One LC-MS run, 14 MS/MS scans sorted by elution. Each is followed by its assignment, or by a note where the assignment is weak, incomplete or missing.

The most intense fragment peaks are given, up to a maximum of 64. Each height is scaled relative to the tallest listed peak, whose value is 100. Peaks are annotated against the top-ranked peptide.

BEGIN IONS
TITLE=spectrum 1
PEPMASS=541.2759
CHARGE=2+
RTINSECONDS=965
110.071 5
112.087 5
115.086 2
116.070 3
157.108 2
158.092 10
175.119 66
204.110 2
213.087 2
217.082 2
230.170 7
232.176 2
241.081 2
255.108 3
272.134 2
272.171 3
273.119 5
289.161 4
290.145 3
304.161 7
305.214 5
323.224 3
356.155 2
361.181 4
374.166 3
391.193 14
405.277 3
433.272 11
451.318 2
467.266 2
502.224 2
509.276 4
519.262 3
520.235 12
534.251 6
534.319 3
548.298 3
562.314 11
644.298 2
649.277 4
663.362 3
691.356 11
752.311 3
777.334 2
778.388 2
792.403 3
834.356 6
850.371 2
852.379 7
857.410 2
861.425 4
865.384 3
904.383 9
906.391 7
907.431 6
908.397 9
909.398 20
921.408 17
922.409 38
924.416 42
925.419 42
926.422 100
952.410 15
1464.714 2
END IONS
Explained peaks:
- 175.119: y1
- 290.145: y2
- 391.193: y3
- 520.235: y4
- 649.277: y5
- 433.272: b2
- 562.314: b3
- 691.356: b4
- 792.403: b5
- 907.431: b6
- 157.108: y1-H2O
- 158.092: y1-NH3
- 272.134: y2-H2O
- 273.119: y2-NH3
- 374.166: y3-NH3
- 502.224: y4-H2O
- 405.277: a2
- 534.319: a3
- 663.362: a4
- 112.087: R-NH3 immonium
- 305.214: cleaved tag
Suggested sequence: [TMTpro]-GAEETDR - 0.80

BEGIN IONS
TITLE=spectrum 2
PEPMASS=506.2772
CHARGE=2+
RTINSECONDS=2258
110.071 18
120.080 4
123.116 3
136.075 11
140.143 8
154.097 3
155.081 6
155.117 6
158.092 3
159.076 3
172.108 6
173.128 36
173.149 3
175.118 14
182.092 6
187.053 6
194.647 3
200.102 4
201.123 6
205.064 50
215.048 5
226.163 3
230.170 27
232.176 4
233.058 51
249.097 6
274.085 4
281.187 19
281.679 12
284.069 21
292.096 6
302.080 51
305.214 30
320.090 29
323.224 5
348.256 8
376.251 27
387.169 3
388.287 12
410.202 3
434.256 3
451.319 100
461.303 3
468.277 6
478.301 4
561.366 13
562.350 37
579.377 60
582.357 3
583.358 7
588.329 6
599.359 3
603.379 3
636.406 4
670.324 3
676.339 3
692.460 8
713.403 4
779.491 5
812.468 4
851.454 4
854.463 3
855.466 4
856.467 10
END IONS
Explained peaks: -
Suggested sequence: no peptide assigned

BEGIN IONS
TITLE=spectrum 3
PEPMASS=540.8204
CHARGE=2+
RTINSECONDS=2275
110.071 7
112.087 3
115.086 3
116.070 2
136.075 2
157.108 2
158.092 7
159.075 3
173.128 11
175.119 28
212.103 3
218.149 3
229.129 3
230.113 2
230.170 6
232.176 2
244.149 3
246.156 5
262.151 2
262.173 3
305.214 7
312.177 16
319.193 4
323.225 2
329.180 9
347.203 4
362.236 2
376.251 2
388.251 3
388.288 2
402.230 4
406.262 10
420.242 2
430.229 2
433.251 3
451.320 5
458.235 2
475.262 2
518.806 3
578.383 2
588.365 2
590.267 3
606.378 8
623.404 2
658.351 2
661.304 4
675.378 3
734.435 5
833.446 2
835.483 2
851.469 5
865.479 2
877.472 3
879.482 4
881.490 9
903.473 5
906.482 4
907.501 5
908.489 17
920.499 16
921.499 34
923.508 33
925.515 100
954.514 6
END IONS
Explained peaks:
- 175.119: y1
- 246.156: y2
- 347.203: y3
- 675.378: y7
- 406.262: b1
- 734.435: b5
- 835.483: b6
- 157.108: y1-H2O
- 158.092: y1-NH3
- 229.129: y2-NH3
- 658.351: y7-NH3
- 112.087: R-NH3 immonium
- 305.214: cleaved tag
Suggested sequence: [TMTpro]-TGAISTAR - 0.45

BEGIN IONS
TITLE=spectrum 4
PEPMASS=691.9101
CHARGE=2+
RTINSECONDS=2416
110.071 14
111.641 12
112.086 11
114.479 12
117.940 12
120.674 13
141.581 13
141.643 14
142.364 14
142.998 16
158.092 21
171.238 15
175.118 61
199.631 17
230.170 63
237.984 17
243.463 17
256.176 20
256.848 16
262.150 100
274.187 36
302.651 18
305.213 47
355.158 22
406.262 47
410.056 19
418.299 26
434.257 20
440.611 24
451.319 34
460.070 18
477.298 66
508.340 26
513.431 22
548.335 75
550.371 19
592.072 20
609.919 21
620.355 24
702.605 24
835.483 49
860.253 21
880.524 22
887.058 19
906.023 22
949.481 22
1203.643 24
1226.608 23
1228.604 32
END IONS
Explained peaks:
- 451.319: y1
- 508.340: y2
- 835.483: y5
- 406.262: b1
- 477.298: b2
- 548.335: b3
- 620.355: y3-NH3
- 305.213: cleaved tag
Suggested sequence: [TMTpro]-TAAPTEGK[TMTpro] - 0.55

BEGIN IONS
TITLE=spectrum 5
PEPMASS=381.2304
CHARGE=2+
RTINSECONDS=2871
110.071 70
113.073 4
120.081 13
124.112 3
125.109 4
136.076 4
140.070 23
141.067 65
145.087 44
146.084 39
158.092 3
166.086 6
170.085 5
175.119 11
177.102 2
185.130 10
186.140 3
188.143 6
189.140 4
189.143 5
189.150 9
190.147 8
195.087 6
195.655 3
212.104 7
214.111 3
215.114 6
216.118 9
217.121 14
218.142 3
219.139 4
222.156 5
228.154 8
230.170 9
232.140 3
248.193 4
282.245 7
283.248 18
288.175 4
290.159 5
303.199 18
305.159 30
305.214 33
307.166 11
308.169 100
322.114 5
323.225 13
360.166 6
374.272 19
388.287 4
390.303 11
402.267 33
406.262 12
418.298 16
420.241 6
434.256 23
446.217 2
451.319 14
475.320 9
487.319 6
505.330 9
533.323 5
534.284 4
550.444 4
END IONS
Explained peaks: -
Suggested sequence: unidentified

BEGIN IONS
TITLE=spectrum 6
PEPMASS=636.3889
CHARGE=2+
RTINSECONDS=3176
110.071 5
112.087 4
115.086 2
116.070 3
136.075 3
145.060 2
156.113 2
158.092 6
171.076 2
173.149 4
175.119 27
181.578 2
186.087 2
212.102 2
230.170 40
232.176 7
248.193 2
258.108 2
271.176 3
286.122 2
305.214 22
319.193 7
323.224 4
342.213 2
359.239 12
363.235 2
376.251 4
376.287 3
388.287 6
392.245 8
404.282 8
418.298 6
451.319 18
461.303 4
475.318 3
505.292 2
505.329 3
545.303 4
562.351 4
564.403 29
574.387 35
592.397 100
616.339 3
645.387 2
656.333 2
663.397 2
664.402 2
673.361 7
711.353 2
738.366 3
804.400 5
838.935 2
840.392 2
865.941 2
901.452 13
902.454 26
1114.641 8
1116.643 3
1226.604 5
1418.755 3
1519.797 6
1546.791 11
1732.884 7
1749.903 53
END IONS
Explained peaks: -
Suggested sequence: none found
Part of the spectrum fits: [TMTpro]-SIGTANRPMGAGEALR (3+), giving y1 175.119, y3 359.239, b2 505.329, y5 545.303, b3 562.351, y6 616.339, b4 663.397, y7 673.361, y8 804.400, y9 901.452, b13 1546.791

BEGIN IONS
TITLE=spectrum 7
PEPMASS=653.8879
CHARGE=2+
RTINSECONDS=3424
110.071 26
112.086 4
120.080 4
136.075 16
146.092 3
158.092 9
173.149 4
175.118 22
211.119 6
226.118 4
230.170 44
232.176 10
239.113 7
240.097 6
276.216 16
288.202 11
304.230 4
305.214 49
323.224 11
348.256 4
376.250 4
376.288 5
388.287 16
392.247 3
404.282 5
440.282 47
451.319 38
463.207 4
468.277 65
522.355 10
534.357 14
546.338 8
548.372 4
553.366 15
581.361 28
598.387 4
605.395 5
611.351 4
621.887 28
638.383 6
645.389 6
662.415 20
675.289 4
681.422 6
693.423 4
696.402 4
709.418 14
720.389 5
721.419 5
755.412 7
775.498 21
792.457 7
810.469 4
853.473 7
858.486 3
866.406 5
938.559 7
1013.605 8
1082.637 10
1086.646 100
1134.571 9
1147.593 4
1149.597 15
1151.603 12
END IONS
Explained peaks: -
Suggested sequence: no reliable match

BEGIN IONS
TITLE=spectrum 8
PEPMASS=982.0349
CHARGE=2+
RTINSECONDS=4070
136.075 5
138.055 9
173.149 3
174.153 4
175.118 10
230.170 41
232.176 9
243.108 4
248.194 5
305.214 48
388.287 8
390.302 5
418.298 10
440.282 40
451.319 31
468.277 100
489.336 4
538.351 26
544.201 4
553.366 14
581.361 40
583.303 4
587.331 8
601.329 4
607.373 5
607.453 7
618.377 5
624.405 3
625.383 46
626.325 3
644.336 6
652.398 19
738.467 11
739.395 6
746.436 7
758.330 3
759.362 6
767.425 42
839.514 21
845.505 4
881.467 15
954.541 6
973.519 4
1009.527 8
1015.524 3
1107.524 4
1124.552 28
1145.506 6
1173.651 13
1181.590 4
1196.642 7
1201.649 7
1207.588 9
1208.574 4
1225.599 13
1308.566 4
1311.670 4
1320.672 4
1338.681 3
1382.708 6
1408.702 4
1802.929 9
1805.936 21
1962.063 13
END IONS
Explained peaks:
- 451.319: y1
- 538.351: y2
- 418.298: b1
- 489.336: b2
- 618.377: b3
- 746.436: b4
- 845.505: b5
- 390.302: a1
- 973.519: precursor-NH3++
- 136.075: Y immonium
- 305.214: cleaved tag
Suggested sequence: [TMTpro]-LAEQVSSYNESK[TMTpro] - 0.65; else [TMTpro]-LAEQVSSYENSK[TMTpro] - 0.15
Probable co-eluting peptide: [TMTpro]-IRGPEESQPPQLYAAEDDETPAAR (3+), giving y1 175.118, y6 644.336, y7 759.362, y11 1145.506, b8 1201.649, y12 1308.566

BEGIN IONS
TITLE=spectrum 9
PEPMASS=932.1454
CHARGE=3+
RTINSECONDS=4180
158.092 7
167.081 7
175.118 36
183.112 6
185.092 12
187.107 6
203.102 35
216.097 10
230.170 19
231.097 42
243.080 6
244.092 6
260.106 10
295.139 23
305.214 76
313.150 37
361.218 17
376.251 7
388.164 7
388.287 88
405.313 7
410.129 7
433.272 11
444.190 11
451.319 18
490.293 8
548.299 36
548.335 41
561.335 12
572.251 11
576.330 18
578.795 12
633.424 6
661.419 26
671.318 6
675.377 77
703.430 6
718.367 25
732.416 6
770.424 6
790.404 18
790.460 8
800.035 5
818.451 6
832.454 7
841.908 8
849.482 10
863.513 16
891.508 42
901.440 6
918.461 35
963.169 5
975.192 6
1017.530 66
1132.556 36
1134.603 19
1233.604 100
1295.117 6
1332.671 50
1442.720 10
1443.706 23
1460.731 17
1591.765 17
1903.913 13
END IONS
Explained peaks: -
Suggested sequence: no peptide assigned

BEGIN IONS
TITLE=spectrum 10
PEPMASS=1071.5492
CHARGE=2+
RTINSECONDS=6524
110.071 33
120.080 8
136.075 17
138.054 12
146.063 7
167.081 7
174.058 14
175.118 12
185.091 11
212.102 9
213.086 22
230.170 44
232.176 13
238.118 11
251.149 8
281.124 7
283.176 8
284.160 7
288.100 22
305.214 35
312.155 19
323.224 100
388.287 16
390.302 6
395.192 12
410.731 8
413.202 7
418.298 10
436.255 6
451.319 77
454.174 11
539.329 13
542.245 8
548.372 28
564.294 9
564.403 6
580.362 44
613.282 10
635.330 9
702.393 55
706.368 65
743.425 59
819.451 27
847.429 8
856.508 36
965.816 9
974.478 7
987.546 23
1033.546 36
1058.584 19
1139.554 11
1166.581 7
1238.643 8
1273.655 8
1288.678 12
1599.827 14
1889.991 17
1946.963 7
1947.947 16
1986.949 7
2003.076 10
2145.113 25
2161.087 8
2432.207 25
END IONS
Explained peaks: -
Suggested sequence: unidentified

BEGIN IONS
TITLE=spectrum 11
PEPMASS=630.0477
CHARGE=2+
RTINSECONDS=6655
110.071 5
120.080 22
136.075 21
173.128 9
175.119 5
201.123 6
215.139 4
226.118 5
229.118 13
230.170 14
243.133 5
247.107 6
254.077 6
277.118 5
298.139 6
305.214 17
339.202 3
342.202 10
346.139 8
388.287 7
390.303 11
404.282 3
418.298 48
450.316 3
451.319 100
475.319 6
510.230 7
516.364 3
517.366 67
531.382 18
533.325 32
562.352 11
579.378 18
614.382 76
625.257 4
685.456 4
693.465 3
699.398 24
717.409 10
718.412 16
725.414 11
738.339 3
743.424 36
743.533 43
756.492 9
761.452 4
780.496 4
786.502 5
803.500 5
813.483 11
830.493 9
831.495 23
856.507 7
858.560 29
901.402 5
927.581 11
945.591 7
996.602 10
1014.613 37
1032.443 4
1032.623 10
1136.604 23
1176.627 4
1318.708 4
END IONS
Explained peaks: -
Suggested sequence: unknown
Part of the spectrum fits: [TMTpro]-IVLLDSSLEYK[TMTpro] (3+), giving y1 451.319, b2 517.366, y2 614.382, y3 743.424, b4 743.533, y4 856.507, b5 858.560, b6 945.591, b7 1032.623

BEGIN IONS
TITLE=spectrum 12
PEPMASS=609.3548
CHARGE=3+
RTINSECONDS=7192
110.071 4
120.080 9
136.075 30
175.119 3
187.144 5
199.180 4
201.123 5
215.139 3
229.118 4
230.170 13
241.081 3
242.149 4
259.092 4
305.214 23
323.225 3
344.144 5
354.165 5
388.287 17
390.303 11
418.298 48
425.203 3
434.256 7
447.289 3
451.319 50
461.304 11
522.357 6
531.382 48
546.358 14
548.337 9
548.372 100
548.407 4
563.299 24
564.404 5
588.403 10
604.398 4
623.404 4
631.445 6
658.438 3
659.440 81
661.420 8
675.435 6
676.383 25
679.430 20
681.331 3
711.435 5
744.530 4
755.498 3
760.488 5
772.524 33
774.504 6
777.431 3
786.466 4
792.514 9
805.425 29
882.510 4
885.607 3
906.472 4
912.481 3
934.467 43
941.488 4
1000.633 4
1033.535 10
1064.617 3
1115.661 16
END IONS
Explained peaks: -
Suggested sequence: no reliable match
Part of the spectrum fits: [TMTpro]-IIQLLDDYPK[TMTpro] (3+), giving y1 451.319, b2 531.382, y2 548.372, b3 659.440, y3 711.435, b4 772.524, b5 885.607, y5 941.488, b6 1000.633, b7 1115.661

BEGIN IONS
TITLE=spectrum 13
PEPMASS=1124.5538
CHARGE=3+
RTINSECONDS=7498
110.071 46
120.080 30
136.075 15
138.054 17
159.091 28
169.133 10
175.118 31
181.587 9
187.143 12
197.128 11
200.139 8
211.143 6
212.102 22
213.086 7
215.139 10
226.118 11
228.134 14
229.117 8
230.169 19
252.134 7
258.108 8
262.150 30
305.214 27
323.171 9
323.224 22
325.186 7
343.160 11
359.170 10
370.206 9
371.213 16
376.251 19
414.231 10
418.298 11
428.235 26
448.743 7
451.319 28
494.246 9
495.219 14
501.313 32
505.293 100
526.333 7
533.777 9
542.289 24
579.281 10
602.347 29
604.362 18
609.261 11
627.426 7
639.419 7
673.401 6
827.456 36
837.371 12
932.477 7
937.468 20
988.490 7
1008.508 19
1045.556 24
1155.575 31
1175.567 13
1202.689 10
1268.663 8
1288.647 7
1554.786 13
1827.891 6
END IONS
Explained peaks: -
Suggested sequence: no peptide assigned
Part of the spectrum fits: [TMTpro]-AEPPQC[Carbamidomethyl]TSLAWSADGQTLFAGYTDNLVR (3+), giving y1 175.118, y4 501.313, b2 505.293, b3 602.347, b5 827.456, y8 937.468, y9 1008.508, y10 1155.575, b8 1175.567, y11 1268.663, b9 1288.647, y14 1554.786, y17 1827.891

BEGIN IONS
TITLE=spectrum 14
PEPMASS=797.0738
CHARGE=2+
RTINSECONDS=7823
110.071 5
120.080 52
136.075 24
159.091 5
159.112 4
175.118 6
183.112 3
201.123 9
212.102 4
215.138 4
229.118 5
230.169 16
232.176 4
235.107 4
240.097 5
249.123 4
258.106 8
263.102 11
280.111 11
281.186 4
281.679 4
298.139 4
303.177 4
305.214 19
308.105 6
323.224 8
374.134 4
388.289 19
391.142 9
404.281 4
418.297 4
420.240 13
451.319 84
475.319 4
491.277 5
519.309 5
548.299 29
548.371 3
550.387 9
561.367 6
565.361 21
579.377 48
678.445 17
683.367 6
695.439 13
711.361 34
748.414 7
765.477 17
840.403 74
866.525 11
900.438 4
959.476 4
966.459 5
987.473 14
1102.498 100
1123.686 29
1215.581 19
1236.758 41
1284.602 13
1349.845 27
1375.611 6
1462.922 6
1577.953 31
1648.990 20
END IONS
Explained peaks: -
Suggested sequence: not identified

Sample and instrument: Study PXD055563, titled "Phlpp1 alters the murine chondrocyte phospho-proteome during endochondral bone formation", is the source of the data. In terms of species, the sample is from Mus musculus. Recorded for this sample: material: chondrocytes; extract: total protein (unenriched); fraction: 02. Proteolysis was carried out with trypsin. For these measurements the instrument was Orbitrap Fusion Lumos.